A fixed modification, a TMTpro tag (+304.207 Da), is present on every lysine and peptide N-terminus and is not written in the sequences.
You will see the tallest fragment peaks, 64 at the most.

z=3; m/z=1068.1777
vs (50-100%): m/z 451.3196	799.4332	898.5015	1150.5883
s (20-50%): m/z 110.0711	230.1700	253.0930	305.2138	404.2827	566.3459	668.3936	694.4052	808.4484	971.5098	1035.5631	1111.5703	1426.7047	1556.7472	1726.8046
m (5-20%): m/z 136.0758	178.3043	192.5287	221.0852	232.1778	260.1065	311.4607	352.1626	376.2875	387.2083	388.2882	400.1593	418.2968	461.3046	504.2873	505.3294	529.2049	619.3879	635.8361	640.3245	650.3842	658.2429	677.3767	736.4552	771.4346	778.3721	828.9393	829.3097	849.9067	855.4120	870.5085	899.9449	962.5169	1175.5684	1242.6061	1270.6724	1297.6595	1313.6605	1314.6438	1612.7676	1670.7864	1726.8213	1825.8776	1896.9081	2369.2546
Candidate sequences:
1) VTYMVHDFEEGGGVAMGM(ox)YNQDK, high, 90%
2) VTYMVHDFEEGGGVAM(ox)GMYNQDK, very low, 5%
Too few site-determining ions to place the modification firmly.
PTMs: oxidation on M18 | Elemental formula: C127[13C]14H214N30[15N]4O44S3 | Theoretical neutral mass: 3201.5066 Da | Error: +1.4 ppm | Share of listed intensity explained: 76% | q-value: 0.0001 | Protein: Isocitrate dehydrogenase [NADP] cytoplasmic (Idh1, O88844) | Taxon: Mus musculus | Observed mass: 3201.511 Da | Order not shown by the fragments: G17-M18
What each peak is, taking the likeliest candidate: 451.3196 = y1+, 566.3459 = y2+, 694.4052 = y3+, 808.4484 = y4+, 971.5098 = y5+, 1175.5684 = y7+, 404.2827 = b1+, 505.3294 = b2+, 668.3936 = b3+, 799.4332 = b4+, 898.5015 = b5+, 1035.5631 = b6+, 1150.5883 = b7+, 1297.6595 = b8+, 1426.7047 = b9+, 778.3721 = b10++, 1612.7676 = b11+, 1726.8046 = b13+, 1825.8776 = b14+, 1896.9081 = b15+, 677.3767 = y3-NH3+, 1111.5703 = y7-CH4SO+, 1242.6061 = y8-CH4SO+, 650.3842 = b3-H2O+, 640.3245 = b8-H2O++, 376.2875 = a1+, 771.4346 = a4+, 870.5085 = a5+, 253.0930 = int. HD, 260.1065 = int. AMG, 352.1626 = int. VHD, 400.1593 = int. HDF, 529.2049 = int. HDFE, 110.0711 = imm H, 136.0758 = imm Y, 305.2138 = cleaved tag

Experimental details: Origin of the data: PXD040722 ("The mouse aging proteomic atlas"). Material from Mus musculus was analysed. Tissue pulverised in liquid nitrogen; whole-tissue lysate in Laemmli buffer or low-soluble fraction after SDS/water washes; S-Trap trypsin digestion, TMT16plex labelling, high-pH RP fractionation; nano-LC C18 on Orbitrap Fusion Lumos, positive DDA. Sample details: strain: C57BL/6J; genotype: wild type; mixed in run: ages 6, 15, 24 and 30 months. Protease: trypsin. Measurements were performed with Orbitrap Fusion Lumos as the instrument.